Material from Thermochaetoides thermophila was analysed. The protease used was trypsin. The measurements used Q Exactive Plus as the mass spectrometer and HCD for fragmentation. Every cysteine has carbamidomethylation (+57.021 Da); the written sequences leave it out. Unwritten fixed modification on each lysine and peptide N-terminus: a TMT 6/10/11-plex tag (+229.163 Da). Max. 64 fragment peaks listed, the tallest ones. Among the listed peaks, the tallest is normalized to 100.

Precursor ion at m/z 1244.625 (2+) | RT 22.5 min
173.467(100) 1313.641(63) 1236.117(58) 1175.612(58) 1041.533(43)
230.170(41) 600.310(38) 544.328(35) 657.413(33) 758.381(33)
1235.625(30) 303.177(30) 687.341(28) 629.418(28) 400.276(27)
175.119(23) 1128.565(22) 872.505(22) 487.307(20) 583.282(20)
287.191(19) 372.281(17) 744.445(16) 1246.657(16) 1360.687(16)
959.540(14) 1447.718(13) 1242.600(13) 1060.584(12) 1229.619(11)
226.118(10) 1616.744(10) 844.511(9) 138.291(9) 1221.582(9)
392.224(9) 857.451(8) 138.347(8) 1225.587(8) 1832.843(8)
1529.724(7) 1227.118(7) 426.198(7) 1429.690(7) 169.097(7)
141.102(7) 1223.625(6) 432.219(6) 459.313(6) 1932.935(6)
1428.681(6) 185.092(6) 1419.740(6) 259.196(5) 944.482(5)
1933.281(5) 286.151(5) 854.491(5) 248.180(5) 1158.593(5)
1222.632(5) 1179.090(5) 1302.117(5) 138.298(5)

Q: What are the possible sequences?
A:
- GLSGLSQSTDANSPSVASPAEQR, 0.99

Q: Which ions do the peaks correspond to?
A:
  175.119 y1
  303.177 y2
  432.219 y3
  600.310 y5
  687.341 y6
  758.381 y7
  857.451 y8
  944.482 y9
  1041.533 y10
  1128.565 y11
  1242.600 y12
  1313.641 y13
  1428.681 y14
  1529.724 y15
  1616.744 y16
  287.191 b1
  400.276 b2
  487.307 b3
  544.328 b4
  657.413 b5
  744.445 b6
  872.505 b7
  959.540 b8
  1060.584 b9
  1175.612 b10
  1246.657 b11
  1360.687 b12
  1447.718 b13
  286.151 y2-NH3
  583.282 y5-NH3
  1225.587 y12-NH3
  854.491 b7-H2O
  1158.593 b10-NH3
  1229.619 b11-NH3
  1429.690 b13-H2O
  259.196 a1
  372.281 a2
  459.313 a3
  629.418 a5
  844.511 a7
  1235.625 prec-H2O++
  1236.117 prec-NH3++
  141.102 int. PA-CO
  169.097 int. PA
  185.092 int. SP
  426.198 int. PAEQ
  230.170 tag ion

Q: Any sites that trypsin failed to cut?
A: No.